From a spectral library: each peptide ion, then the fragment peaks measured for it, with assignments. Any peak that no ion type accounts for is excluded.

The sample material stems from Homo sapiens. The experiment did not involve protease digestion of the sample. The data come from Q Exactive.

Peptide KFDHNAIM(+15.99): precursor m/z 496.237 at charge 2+
[713.337,100] b6 | [166.053,67] y1 | [826.419,40] b7 | [642.302,36] b5 | [798.427,29] a7
[685.344,27] a6 | [696.312,22] b6-NH3 | [279.137,15] y2 | [809.399,13] b7-NH3 | [391.202,11] b3
[438.172,10] DHNA internal | [528.255,10] b4 | [348.659,9] b6-NH3²⁺ | [625.273,7] b5-NH3 | [313.139,6] b5-NH3²⁺
[695.328,6] b6-H2O | [863.370,5] y7 | [299.173,5] NAI internal | [436.231,5] HNAI internal | [716.306,4] y6
[846.349,4] y7-NH3 | [215.140,4] y2-CH4SO | [487.724,4] prec-NH3²⁺ | [652.307,4] y6-CH4SO | [514.205,4] FDHN internal
[808.404,4] b7-H2O | [253.093,4] DH internal | [367.137,3] DHN internal | [400.164,3] FDH internal | [252.110,3] HN internal
[500.261,2] a4 | [323.144,2] HNA internal | [350.174,2] y3 | [601.275,2] y5 | [510.246,2] b4-H2O
[120.081,2] Imm-F | [186.087,2] NA internal | [261.124,1] y2-H2O
Reliability: confident, 99%